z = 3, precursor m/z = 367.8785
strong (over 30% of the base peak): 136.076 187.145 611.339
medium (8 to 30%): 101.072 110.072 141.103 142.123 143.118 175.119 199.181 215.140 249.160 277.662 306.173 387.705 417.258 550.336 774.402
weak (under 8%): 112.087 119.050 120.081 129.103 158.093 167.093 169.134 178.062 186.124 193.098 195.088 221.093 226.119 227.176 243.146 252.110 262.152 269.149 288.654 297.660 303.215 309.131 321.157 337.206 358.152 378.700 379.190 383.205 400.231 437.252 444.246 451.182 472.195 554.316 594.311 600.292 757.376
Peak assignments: 112.087 immonium R-17; 158.093 y1-17; 175.119 y1; 187.145 a2; 215.140 b2; 303.215 y2; 358.152 WGN internal; 379.190 y6-17(2+); 387.705 y6(2+); 400.231 y3-17; 417.258 y3; 444.246 y7(2+); 472.195 WGNN internal; 757.376 y6-17; 774.402 y6
Top hit: TLIWGNNKR
ID confidence: 99%
Mods: none
Elemental formula: C49H80N16O13
Error: +4.2 ppm
Explained intensity: 41%
Cleavages seen: 5 of 8
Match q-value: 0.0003
Protein match: Immmunoglobulin lambda light chain variable region (IGL, A0A0A1E6D2)
Protein positions: 67-75
Taxon: Equus caballus
Observed mass: 1100.614 Da

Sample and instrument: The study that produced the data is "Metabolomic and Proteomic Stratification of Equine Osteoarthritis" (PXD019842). The sample was taken from Equus caballus. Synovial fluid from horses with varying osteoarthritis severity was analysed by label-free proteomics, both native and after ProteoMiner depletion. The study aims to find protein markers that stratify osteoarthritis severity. Experimental condition: material: synovial fluid; extract: native (no depletion). The peptides come from proteins digested with trypsin. The measurements were made on Q Exactive.